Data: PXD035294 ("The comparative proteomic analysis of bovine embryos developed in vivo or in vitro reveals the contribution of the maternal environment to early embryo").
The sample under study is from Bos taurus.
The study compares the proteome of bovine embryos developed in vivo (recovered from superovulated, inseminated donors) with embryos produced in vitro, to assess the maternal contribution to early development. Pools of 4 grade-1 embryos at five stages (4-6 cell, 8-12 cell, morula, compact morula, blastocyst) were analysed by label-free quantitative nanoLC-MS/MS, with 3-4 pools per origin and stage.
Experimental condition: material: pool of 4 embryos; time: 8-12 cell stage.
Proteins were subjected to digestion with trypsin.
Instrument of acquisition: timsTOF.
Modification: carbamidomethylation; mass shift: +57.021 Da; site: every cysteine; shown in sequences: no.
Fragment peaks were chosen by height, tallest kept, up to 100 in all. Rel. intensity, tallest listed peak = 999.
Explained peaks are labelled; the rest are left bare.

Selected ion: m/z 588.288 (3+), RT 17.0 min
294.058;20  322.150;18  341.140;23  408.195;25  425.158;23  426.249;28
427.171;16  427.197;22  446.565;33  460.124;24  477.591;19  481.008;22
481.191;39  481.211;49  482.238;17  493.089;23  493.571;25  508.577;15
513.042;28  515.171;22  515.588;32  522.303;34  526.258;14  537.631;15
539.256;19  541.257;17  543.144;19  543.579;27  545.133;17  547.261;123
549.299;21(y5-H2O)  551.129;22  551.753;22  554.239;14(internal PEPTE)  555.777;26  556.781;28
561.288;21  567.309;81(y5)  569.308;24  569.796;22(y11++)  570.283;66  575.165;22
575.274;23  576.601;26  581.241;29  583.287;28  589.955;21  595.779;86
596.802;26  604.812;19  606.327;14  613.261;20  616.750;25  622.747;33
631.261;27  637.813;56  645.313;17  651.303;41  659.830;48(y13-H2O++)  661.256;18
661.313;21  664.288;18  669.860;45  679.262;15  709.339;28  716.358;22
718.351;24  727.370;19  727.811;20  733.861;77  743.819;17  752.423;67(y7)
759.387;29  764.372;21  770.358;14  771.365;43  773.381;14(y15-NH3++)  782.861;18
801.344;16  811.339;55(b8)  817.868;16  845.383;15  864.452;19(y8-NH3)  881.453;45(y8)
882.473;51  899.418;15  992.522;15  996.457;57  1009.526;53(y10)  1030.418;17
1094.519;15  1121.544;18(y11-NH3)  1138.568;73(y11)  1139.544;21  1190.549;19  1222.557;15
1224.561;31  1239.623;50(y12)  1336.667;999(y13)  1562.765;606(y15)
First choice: AEPEPTEGAEGKPEPPK
Estimated confidence: firm
Monoisotopic mass: 1761.8421 Da; Intensity explained: 49%; Bonds covered: 9 of 16; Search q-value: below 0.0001; Protein match: Brain acid soluble protein 1 (BASP1, P80724); Observed mass: 1761.842 Da